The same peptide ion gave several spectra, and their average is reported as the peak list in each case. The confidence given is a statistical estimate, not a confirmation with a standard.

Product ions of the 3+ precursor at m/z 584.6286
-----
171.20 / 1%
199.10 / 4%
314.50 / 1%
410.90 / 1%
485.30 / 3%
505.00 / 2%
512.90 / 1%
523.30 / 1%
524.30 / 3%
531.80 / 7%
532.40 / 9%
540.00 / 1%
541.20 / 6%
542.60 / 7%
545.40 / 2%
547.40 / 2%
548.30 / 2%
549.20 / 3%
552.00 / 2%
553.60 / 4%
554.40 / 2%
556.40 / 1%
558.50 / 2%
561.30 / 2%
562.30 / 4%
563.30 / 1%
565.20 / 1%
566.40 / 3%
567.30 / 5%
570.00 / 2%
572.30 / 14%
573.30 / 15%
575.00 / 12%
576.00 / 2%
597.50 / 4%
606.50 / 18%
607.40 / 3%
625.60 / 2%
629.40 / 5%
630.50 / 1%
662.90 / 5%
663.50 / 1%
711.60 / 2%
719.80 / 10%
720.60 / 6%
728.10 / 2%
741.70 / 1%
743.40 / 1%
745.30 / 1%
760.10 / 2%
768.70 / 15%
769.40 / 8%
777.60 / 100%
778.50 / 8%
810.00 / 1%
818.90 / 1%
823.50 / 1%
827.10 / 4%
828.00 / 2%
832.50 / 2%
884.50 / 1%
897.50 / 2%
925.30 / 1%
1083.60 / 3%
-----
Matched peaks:
ion	m/z
b2	199.10
y3	485.30
b5-NH3	524.30
b5	541.20
y9^2	542.60
b10^2	562.30
y4	572.30
y10-H2O^2	597.50
y10^2	606.50
y5	629.40
y5 M+1	630.50
y11^2	662.90
y12^2	719.80
y13-H2O^2 or y13-NH3^2	768.70
y13^2	777.60
y14^2	827.10
y9	1083.60
Candidate sequences: {"VVDNLKPENNGSFYR": 0.99}
Mods: none; Share of listed intensity explained: 60%; Bond coverage: 9 of 14; Order not shown by the fragments: P7-N10, F13-R15

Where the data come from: Species: Schizosaccharomyces pombe. MS2 fragmentation method: CID. The fragment scans are low resolution (about ±0.5 m/z).